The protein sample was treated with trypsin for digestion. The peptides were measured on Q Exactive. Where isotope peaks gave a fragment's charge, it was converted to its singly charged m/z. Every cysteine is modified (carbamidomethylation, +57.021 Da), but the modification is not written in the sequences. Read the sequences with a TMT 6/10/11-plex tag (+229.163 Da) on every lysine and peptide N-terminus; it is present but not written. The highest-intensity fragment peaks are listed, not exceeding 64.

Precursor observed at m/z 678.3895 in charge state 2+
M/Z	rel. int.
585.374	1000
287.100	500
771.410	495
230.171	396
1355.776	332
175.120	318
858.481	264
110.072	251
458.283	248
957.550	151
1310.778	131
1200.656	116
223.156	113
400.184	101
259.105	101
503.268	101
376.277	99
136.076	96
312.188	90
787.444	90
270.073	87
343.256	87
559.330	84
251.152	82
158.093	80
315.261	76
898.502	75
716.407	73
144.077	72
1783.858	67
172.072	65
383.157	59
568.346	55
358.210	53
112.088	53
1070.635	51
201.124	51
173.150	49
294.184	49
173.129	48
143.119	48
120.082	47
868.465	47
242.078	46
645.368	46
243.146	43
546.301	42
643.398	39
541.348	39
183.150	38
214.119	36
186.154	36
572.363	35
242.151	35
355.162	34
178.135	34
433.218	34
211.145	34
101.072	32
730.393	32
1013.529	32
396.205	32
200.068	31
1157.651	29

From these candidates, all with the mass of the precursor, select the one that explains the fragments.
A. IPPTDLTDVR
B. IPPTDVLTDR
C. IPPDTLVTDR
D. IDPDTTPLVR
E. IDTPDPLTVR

E, IDTPDPLTVR.

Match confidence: near certain, 99%
Fragment assignments: 175.12 (y1 +R); 585.37 (y5); 898.50 (y8 +TPD); 1013.53 (y9 +D); 343.26 (b1 +I); 458.28 (b2 +D); 559.33 (b3 +T); 771.41 (b5 +PD); 868.47 (b6 +P); 158.09 (y1-NH3); 358.21 (y3-NH3); 568.35 (y5-NH3); 315.26 (a1); 1355.78 (precursor); 112.09 (imm R-NH3); 230.17 (whole tag)